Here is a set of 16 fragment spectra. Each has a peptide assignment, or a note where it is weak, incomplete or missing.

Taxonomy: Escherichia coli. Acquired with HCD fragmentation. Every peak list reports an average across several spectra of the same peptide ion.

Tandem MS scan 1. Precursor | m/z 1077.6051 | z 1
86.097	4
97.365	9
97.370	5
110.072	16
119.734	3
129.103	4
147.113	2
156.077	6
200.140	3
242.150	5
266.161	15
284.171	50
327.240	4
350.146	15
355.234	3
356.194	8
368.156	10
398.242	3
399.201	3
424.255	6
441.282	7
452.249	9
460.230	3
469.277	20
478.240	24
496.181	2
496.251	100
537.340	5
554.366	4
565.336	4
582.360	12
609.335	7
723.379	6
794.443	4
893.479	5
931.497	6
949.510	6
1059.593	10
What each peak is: 147.113: y1 +K | 284.171: y2 +H | 399.201: y3 +D | 496.251: y4 +P | 609.335: y5 +I | 723.379: y6 +N | 893.479: y8 +GI | 242.150: b3 +IAG | 355.234: b4 +I | 469.277: b5 +N | 582.360: b6 +I | 794.443: b8 +PD | 931.497: b9 +H | 129.103: y1-H2O | 266.161: y2-H2O | 478.240: y4-H2O | 452.249: b5-NH3 | 565.336: b6-NH3 | 327.240: a4 | 441.282: a5 | 554.366: a6 | 1059.593: precursor-H2O | 350.146: internal-PDH | 356.194: internal-AGIN | 398.242: internal-GINI | 86.097: imm L/I | 110.072: imm H
Top hit: IAGINIPDHK
Probability: 99%

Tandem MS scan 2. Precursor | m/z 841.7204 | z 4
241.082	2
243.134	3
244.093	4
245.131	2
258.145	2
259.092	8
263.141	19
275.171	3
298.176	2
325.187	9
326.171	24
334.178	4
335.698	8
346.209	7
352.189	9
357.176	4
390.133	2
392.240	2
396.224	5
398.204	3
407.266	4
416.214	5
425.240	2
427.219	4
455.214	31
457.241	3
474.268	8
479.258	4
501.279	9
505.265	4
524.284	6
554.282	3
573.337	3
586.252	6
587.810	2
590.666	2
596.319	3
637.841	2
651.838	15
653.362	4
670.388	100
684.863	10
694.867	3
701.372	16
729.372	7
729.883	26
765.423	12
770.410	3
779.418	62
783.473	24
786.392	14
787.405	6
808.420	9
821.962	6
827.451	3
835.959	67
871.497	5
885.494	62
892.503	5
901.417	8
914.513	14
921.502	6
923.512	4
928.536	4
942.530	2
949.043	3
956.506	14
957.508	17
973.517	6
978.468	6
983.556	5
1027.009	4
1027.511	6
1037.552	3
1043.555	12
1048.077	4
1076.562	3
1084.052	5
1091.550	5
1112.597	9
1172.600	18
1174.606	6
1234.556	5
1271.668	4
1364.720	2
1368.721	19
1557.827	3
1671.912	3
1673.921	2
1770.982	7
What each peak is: 275.171: y2 +QK | 346.209: y3 +A | 474.268: y4 +Q | 573.337: y5 +V | 670.388: y6 +P | 335.698: y6²⁺ | 783.473: y7 +L | 392.240: y7²⁺ | 914.513: y8 +M | 1043.555: y9 +E | 1172.600: y10 +E | 1271.668: y11 +V | 1368.721: y12 +P | 684.863: y12²⁺ | 892.503: b17²⁺ | 949.043: b18²⁺ +I | 258.145: y2-NH3 | 457.241: y4-NH3 | 653.362: y6-NH3 | 325.187: internal-PVQ | 326.171: internal-PVE | 390.133: internal-EEM | 396.224: internal-PVQA | 407.266: internal-PPLV | 425.240: internal-VPVE | 455.214: internal-PVEE | 524.284: internal-PVQAQ | 586.252: internal-PVEEM
Top hit: ILPPLVSSIVEDHQVGVIVPVEEMLPVQAQK
Probability: 90%

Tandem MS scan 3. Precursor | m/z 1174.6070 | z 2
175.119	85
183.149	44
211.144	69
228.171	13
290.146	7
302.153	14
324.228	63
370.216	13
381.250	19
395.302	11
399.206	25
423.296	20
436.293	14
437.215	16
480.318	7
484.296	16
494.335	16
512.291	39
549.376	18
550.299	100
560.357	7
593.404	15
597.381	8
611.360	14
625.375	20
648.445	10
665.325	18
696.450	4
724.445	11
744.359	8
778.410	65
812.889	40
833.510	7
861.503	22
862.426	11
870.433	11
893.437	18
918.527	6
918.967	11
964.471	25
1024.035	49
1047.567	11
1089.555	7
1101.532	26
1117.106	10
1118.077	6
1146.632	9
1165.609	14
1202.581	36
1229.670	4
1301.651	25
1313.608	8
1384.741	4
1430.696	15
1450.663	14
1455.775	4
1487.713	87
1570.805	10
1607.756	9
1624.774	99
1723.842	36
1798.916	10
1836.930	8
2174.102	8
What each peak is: 175.119: y1 +R | 290.146: y2 +D | 437.215: y3 +F | 550.299: y4 +I | 665.325: y5 +D | 778.410: y6 +I | 893.437: y7 +D | 964.471: y8 +A | 1101.532: y9 +H | 1202.581: y10 +T | 1301.651: y11 +V | 1430.696: y12 +E | 1487.713: y13 +G | 744.359: y13²⁺ | 1624.774: y14 +H | 812.889: y14²⁺ | 1723.842: y15 +V | 862.426: y15²⁺ | 1836.930: y16 +L | 918.967: y16²⁺ | 1024.035: y18²⁺ +PL | 1089.555: y19²⁺ +M | 302.153: b3 +IGM | 399.206: b4 +P | 512.291: b5 +L | 625.375: b6 +L | 724.445: b7 +V | 861.503: b8 +H | 918.527: b9 +G | 1047.567: b10 +E | 1146.632: b11 +V | 1384.741: b13 +TH | 1455.775: b14 +A | 1570.805: b15 +D | 1798.916: b17 +ID | 2174.102: b20 +IFD | 1607.756: y14-NH3 | 1229.670: b12-H2O | 484.296: a5 | 597.381: a6 | 696.450: a7 | 833.510: a8 | 1165.609: precursor-H2O²⁺ | 183.149: internal-PL-CO | 211.144: internal-PL | 324.228: internal-PLL | 423.296: internal-PLLV | 560.357: internal-PLLVH
Top hit: IGMPLLVHGEVTHADIDIFDR
Probability: 99%

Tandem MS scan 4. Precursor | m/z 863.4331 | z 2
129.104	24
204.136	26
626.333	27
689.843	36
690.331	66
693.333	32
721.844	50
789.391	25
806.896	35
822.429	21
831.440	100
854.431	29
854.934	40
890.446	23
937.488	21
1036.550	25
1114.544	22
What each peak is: 204.136: y2 +GK | 690.331: y7 | 789.391: y8 +V | 890.446: y9 +T | 1114.544: y11 +SH | 693.333: y14²⁺ +PSS | 721.844: y15²⁺ +G | 806.896: y17²⁺ +GI | 937.488: b10 | 1036.550: b11 +V | 129.104: y1-H2O | 626.333: y7-CH4SO | 689.843: y15-CH4SO²⁺ | 831.440: precursor-CH4SO²⁺ | 854.431: precursor-H2O²⁺ | 854.934: precursor-NH3²⁺
Top hit: IGIGPSSSHTVGPM(ox)NAGK
Probability: 90%

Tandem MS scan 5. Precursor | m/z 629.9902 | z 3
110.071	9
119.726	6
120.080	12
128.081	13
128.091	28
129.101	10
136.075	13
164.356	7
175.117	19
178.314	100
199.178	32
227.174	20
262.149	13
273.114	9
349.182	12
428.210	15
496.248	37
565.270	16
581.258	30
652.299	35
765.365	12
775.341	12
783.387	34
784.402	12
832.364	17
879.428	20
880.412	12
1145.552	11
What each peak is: 175.117: y1 +R | 581.258: y5 | 652.299: y6 +A | 879.428: y8 +NL | 428.210: b4 | 273.114: y2-NH3 | 120.080: imm F
Top hit: IQGEPVSGQLNLAGSFDR
Probability: 90%

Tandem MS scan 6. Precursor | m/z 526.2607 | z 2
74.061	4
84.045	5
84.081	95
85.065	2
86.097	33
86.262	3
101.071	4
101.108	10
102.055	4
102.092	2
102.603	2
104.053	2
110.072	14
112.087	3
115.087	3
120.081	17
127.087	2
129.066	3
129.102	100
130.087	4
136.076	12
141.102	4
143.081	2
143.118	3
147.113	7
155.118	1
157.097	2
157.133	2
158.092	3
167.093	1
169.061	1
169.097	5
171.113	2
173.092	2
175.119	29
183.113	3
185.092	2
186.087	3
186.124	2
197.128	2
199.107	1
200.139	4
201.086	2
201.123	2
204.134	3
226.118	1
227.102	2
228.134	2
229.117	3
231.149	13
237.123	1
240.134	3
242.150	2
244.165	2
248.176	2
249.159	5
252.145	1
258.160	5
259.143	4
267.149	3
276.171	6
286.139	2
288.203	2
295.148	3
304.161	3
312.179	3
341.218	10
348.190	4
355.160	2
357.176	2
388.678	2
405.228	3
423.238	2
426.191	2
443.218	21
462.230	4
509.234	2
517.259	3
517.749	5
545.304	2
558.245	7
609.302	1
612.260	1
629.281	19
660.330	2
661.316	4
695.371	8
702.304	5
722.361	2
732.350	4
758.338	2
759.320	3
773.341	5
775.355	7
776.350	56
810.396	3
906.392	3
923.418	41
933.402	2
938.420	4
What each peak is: 175.119: y1 +R | 312.179: y2 +H | 443.218: y3 +M | 558.245: y4 +D | 629.281: y5 +A | 776.350: y6 +F | 388.678: y6²⁺ | 923.418: y7 +F | 276.171: b2 +KF | 423.238: b3 +F | 609.302: b5 +AD | 158.092: y1-NH3 | 295.148: y2-NH3 | 426.191: y3-NH3 | 612.260: y5-NH3 | 758.338: y6-H2O | 759.320: y6-NH3 | 906.392: y7-NH3 | 258.160: b2-H2O | 259.143: b2-NH3 | 405.228: b3-H2O | 101.108: a1 | 248.176: a2 | 517.259: precursor-H2O²⁺ | 517.749: precursor-NH3²⁺ | 84.081: imm K-NH3 | 104.053: imm M | 110.072: imm H | 112.087: imm R-NH3 | 120.081: imm F
Top hit: KFFADMHR
Probability: 99%

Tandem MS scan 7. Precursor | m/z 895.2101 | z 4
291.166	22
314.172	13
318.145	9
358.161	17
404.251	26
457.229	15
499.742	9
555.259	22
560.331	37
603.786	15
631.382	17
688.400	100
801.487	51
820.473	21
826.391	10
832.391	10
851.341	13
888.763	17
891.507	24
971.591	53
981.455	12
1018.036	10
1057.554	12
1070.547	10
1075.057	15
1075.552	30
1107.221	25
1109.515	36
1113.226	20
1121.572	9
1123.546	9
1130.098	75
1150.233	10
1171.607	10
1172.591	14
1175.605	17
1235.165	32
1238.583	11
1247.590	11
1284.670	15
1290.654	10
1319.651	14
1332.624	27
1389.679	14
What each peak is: 291.166: y3 +GSK | 404.251: y4 +L | 631.382: y7 +AGV | 688.400: y8 +G | 801.487: y9 +L | 971.591: y11 +GI | 1130.098: y21²⁺ | 1235.165: y23²⁺ +PL | 981.455: b8 | 1109.515: b9 +Q | 555.259: b9²⁺ | 603.786: b10²⁺ +P | 1319.651: b11 +L | 1247.590: b20²⁺ | 1332.624: b22²⁺ +IG | 888.763: b22³⁺ | 1121.572: y21-NH3²⁺ | 1238.583: b20-H2O²⁺ | 457.229: internal-YHR
Top hit: IQQNSSHWQPLPEYHREDFTIGILGAGVLGSK
Probability: 90%

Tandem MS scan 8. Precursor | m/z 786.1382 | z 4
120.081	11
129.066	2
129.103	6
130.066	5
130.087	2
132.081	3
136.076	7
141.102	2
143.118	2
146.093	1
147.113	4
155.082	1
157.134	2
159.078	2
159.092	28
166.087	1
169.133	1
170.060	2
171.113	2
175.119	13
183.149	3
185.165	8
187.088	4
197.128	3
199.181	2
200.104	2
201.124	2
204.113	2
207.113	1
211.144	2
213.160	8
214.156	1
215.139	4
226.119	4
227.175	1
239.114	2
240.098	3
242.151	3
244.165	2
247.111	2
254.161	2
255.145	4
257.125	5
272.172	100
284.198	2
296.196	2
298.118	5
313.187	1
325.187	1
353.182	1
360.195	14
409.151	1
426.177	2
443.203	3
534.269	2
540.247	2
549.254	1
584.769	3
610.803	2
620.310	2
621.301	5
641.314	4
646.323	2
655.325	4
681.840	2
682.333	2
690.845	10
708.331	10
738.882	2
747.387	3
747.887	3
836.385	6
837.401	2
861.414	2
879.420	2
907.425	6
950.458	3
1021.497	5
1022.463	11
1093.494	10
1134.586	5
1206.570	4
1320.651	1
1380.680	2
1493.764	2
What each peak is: 175.119: y1 +R | 272.172: y2 +P | 534.269: y4 +FD | 621.301: y5 +S | 708.331: y6 +S | 836.385: y7 +Q | 907.425: y8 +A | 1022.463: y9 +D | 1093.494: y10 +A | 1206.570: y11 +L | 213.160: b2 +IV | 360.195: b3 +M(ox) | 655.325: b12²⁺ | 1380.680: b13 +A | 690.845: b13²⁺ | 1493.764: b14 +L | 747.387: b14²⁺ | 254.161: y2-H2O | 255.145: y2-NH3 | 296.196: b3-CH4SO | 610.803: b11-H2O²⁺ | 646.323: b12-H2O²⁺ | 681.840: b13-H2O²⁺ | 682.333: b13-NH3²⁺ | 738.882: b14-NH3²⁺ | 185.165: a2 | 200.104: internal-AQ | 214.156: internal-QL-CO | 242.151: internal-QL | 247.111: internal-VM(ox) | 257.125: internal-QQ | 313.187: internal-QLA | 443.203: internal-WQQ | 120.081: imm F | 159.092: imm W | 747.887: b14²⁺ iso1 | 837.401: y7 iso1
Top hit: IVM(ox)PPKPDENTAALWQQLADAQSSFDPR
Probability: 99%

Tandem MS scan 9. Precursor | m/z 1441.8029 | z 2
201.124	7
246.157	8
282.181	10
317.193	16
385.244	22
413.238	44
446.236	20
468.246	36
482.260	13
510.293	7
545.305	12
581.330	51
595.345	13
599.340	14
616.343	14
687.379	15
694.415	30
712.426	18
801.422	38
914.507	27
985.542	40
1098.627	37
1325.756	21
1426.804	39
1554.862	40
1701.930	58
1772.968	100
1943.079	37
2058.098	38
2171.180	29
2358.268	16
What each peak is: 246.157: y2 +AR | 317.193: y3 +A | 446.236: y4 +E | 545.305: y5 +V | 616.343: y6 +A | 687.379: y7 +A | 801.422: y8 +N | 914.507: y9 +L | 985.542: y10 +A | 1098.627: y11 +L | 1325.756: y13 +NI | 1426.804: y14 +T | 1554.862: y15 +Q | 1701.930: y16 +F | 1772.968: y17 +A | 1943.079: y19 +GI | 2058.098: y20 +D | 2171.180: y21 +I | 413.238: b4 | 712.426: b7 +ISV | 595.345: b6-H2O | 694.415: b7-H2O | 385.244: a4 | 201.124: internal-IS
Top hit: IADIISVIDGIAFQTNILALNAAVEAAR
Probability: 99%

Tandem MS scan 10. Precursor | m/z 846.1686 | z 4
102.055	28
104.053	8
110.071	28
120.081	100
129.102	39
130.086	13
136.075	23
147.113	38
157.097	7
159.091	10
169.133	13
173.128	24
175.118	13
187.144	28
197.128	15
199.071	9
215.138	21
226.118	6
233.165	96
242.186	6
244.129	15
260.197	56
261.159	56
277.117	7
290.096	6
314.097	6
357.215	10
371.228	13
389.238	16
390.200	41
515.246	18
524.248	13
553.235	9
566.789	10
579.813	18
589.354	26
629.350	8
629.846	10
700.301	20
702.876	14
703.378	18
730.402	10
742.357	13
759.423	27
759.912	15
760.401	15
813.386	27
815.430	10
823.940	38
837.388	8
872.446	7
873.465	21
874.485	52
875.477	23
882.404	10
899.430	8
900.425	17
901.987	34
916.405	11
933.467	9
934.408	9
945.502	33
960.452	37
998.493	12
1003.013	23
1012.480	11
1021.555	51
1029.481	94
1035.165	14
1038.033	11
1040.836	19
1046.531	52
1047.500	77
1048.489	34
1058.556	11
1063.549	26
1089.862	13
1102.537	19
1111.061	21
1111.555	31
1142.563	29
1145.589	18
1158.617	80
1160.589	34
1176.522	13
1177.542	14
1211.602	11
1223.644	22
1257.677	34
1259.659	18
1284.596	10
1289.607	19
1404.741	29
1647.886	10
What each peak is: 147.113: y1 +K | 260.197: y2 +L | 389.238: y3 +E | 589.354: y5 +TV | 874.485: y8 +GID | 1021.555: y9 +F | 1158.617: y10 +H | 579.813: y10²⁺ | 1257.677: y11 +V | 629.350: y11²⁺ | 1404.741: y12 +F | 702.876: y12²⁺ | 759.423: y13²⁺ +L | 823.940: y14²⁺ +E | 873.465: y15²⁺ +V | 901.987: y16²⁺ +G | 945.502: y17²⁺ +S | 1003.013: y18²⁺ +D | 1046.531: y19²⁺ +S | 1111.061: y20²⁺ +E | 261.159: b2 +IF | 390.200: b3 +E | 1048.489: b9 | 998.493: b27³⁺ | 129.102: y1-H2O | 130.086: y1-NH3 | 242.186: y2-H2O | 371.228: y3-H2O | 815.430: y14-NH3²⁺ | 1038.033: y19-NH3²⁺ | 1102.537: y20-NH3²⁺ | 233.165: a2 | 157.097: internal-GV | 226.118: internal-SGV-H2O | 244.129: internal-SGV | 277.117: internal-FE | 290.096: internal-SDS | 102.055: imm E | 110.071: imm H | 120.081: imm F | 629.846: y11²⁺ iso1 | 703.378: y12²⁺ iso1 | 759.912: y13²⁺ iso1 | 760.401: y13²⁺ iso2 | 875.477: y8 iso1 | 1111.555: y20²⁺ iso1
Top hit: IFETN(deam)HAFSIESDSGVELFVHFGIDTVELK
Probability: 99%

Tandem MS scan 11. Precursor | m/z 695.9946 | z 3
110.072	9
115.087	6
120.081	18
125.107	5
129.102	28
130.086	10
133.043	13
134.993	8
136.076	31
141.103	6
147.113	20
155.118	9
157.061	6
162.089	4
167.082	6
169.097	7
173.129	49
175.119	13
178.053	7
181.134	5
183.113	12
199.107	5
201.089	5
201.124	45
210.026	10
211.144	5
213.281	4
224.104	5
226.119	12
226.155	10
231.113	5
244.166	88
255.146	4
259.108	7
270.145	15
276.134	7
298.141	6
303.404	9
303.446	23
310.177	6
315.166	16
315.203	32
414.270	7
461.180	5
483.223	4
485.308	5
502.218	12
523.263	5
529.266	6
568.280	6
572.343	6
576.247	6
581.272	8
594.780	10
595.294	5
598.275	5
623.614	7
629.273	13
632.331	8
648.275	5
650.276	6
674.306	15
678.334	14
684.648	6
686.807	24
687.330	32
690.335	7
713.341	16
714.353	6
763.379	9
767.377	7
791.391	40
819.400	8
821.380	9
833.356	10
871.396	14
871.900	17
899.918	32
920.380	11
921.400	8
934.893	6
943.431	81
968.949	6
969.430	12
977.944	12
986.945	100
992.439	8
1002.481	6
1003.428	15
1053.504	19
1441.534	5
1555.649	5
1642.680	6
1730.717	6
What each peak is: 147.113: y1 +K | 244.166: y2 +P | 315.203: y3 +A | 414.270: y4 +V | 485.308: y5 +A | 572.343: y6 +S | 819.400: y8 +SC(cam) | 1053.504: y10 +FS | 713.341: y13²⁺ +TRN(deam) | 791.391: y15²⁺ +GV | 871.396: y16²⁺ +C(cam) | 899.918: y17²⁺ +G | 943.431: y18²⁺ +S | 986.945: y19²⁺ +S | 201.124: b2 +IS | 129.102: y1-H2O | 130.086: y1-NH3 | 226.155: y2-H2O | 714.353: y7-H2O | 977.944: y19-H2O²⁺ | 183.113: b2-H2O | 270.145: b3-H2O | 173.129: a2 | 141.103: internal-AP-CO | 169.097: internal-AP | 120.081: imm F | 133.043: imm C(cam) | 871.900: y16²⁺ iso1
Top hit: ISSGC(cam)GVTRN(deam)FSSC(cam)SAVAPK
Probability: 99%

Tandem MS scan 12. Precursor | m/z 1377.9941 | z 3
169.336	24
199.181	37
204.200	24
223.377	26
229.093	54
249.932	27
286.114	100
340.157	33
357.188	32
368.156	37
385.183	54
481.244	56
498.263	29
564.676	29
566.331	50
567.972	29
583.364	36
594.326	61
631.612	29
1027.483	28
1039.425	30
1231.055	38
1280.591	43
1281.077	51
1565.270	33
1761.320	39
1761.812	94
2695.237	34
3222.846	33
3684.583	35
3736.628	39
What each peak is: 1039.425: y9 | 1231.055: y22²⁺ | 1280.591: y23²⁺ +V | 1761.320: y32²⁺ | 594.326: b6-NH3 | 199.181: a2 | 1281.077: y23²⁺ iso1 | 1761.812: y32²⁺ iso1
Top hit: IINNGVPESSFTLSIVPNDQVDQPDSQVVGHC(cam)ANDTHK
Probability: 60%
Close rivals: other (40%)

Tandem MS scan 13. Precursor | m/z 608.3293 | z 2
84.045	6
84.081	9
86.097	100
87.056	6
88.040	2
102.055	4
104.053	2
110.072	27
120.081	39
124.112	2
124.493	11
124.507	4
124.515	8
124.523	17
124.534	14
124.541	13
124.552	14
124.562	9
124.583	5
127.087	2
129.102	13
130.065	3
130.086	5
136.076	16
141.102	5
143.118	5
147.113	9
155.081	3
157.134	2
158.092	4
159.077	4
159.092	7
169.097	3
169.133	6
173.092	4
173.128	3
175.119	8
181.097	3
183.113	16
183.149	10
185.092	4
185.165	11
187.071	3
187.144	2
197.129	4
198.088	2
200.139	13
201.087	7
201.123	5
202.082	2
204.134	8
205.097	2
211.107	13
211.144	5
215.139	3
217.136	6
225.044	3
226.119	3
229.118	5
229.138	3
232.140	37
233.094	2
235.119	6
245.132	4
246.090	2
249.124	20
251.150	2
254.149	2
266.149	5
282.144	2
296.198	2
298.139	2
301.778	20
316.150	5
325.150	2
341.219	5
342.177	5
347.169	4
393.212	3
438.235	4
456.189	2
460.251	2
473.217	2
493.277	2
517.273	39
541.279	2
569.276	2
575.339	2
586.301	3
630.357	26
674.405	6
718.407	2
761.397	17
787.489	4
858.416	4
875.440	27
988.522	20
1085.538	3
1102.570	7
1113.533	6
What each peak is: 175.119: y1 +R | 232.140: y2 +G | 347.169: y3 +D | 460.251: y4 +L | 517.273: y5 +G | 630.357: y6 +I | 761.397: y7 +M | 875.440: y8 +N | 988.522: y9 +L | 1102.570: y10 +N | 341.219: b3 +INL | 586.301: b5 +NM | 158.092: y1-NH3 | 858.416: y8-NH3 | 1085.538: y10-NH3 | 211.107: b2-NH3 | 569.276: b5-NH3 | 200.139: a2 | 201.123: internal-LD-CO | 217.136: internal-MI-CO | 229.118: internal-LD | 245.132: internal-MI | 246.090: internal-NM | 342.177: internal-NLN | 473.217: internal-NLNM | 86.097: imm L/I | 87.056: imm N | 88.040: imm D | 104.053: imm M
Top hit: INLNMIGLDGR
Probability: 99%

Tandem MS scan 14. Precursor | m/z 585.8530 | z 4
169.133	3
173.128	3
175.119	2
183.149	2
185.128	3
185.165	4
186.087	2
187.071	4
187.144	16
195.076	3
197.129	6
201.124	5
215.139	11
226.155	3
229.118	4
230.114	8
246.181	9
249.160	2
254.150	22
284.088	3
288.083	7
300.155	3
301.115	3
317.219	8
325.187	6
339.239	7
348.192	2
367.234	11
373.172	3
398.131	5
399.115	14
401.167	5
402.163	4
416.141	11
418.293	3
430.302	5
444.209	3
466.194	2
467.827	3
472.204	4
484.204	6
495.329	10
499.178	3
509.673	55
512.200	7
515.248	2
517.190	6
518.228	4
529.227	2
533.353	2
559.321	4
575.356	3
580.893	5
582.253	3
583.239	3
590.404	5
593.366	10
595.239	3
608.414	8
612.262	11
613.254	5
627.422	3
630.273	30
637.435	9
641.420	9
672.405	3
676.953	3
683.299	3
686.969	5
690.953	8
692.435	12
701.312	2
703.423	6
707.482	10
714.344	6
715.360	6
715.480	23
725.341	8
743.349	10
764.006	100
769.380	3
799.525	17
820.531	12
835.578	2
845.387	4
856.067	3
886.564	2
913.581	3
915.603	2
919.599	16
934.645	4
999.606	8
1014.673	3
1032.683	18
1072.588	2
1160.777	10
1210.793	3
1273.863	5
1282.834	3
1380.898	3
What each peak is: 246.181: y2 +VK | 317.219: y3 +A | 430.302: y4 +L | 593.366: y5 +Y | 692.435: y6 +V | 820.531: y7 +K | 919.599: y8 +V | 1032.683: y9 +I | 1160.777: y10 +K | 580.893: y10²⁺ | 1273.863: y11 +L | 637.435: y11²⁺ | 686.969: y12²⁺ +V | 715.480: y13²⁺ +G | 764.006: y14²⁺ +P | 509.673: y14³⁺ | 799.525: y15²⁺ +A | 533.353: y15³⁺ | 856.067: y16²⁺ +L | 913.581: y17²⁺ +D | 999.606: y19²⁺ +GD | 215.139: b2 +IT | 515.248: b5 +QGD | 630.273: b6 +D | 197.129: b2-H2O | 325.187: b3-H2O | 612.262: b6-H2O | 725.341: b7-H2O | 187.144: a2 | 185.128: internal-LA | 186.087: internal-QG | 201.124: internal-DL-CO | 229.118: internal-DL | 230.114: internal-TQ | 254.150: internal-PGV | 288.083: internal-GDD | 300.155: internal-DLA | 301.115: internal-QGD | 348.192: internal-YLA | 367.234: internal-PGVL | 401.167: internal-GDDL | 402.163: internal-TQGD | 416.141: internal-QGDD | 495.329: internal-PGVLK | 608.414: internal-PGVLKI
Top hit: ITQGDDLAPGVLKIVKVYLAVK
Probability: 99%

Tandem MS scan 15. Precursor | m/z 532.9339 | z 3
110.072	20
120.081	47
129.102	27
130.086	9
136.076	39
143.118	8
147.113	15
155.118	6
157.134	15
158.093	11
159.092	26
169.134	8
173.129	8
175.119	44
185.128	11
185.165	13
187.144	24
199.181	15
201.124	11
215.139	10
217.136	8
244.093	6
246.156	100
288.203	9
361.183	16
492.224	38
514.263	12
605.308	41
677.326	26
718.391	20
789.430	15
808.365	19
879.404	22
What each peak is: 175.119: y1 +R | 246.156: y2 +A | 361.183: y3 +D | 492.224: y4 +M | 605.308: y5 +I | 718.391: y6 +L | 789.430: y7 +A | 514.263: b5 | 677.326: b6 +Y | 808.365: b7 +M | 879.404: b8 +A | 158.093: y1-NH3 | 157.134: internal-AL-CO | 185.128: internal-AL | 244.093: internal-NE | 136.076: imm Y
Top hit: KANEAYMALIMDAR
Probability: 99%

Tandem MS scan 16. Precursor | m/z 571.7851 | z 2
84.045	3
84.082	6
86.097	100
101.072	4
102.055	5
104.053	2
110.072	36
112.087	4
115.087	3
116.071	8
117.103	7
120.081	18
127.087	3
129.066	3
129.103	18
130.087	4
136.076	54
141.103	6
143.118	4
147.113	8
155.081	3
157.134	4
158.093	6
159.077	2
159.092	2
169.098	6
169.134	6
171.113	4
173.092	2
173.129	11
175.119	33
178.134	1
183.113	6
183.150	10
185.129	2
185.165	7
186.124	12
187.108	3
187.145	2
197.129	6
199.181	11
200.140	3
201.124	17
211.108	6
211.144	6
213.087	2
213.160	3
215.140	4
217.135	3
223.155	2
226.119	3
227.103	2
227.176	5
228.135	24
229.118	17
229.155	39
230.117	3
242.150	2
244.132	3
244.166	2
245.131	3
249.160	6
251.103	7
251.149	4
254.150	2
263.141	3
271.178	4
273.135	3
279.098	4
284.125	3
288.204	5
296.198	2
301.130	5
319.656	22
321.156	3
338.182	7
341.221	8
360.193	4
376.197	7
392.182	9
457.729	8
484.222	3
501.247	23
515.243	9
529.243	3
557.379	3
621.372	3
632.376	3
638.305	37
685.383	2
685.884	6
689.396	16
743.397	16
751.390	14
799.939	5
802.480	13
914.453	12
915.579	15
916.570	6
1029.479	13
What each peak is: 175.119: y1 +R | 338.182: y2 +Y | 501.247: y3 +Y | 638.305: y4 +H | 319.656: y4²⁺ | 751.390: y5 +L | 376.197: y5²⁺ | 914.453: y6 +Y | 457.729: y6²⁺ | 1029.479: y7 +D | 515.243: y7²⁺ | 229.118: b2 +ID | 392.182: b3 +Y | 158.093: y1-NH3 | 321.156: y2-NH3 | 484.222: y3-NH3 | 211.108: b2-H2O | 201.124: a2 | 223.155: internal-LH-CO | 251.103: internal-DY-CO | 251.149: internal-LH | 273.135: internal-HY-CO | 279.098: internal-DY | 301.130: internal-HY | 529.243: internal-DYLH | 86.097: imm L/I | 110.072: imm H | 112.087: imm R-NH3 | 136.076: imm Y | 230.117: b2 iso1
Top hit: IDYLHYYR
Probability: 99%